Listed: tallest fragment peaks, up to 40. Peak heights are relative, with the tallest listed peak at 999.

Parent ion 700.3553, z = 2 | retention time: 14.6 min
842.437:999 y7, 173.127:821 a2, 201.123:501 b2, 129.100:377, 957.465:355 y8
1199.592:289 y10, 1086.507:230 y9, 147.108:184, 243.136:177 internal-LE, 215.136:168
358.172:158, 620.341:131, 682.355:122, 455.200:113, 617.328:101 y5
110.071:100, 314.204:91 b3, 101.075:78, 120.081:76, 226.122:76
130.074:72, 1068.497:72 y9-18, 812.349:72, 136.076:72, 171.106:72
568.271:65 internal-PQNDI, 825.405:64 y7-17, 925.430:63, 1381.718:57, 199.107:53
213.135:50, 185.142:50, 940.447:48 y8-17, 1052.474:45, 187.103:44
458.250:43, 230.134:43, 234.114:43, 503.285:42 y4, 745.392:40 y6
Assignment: TVLEDPQNDIQK (high, 99%)
PTMs: none | Monoisotopic mass: 1398.6991 Da | Error: -2.2 ppm | Intensity explained: 62% | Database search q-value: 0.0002 | Observed mass: 1398.696 Da | Order not shown by the fragments: T1-V2, D9-K12

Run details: The proteins underwent trypsin digestion.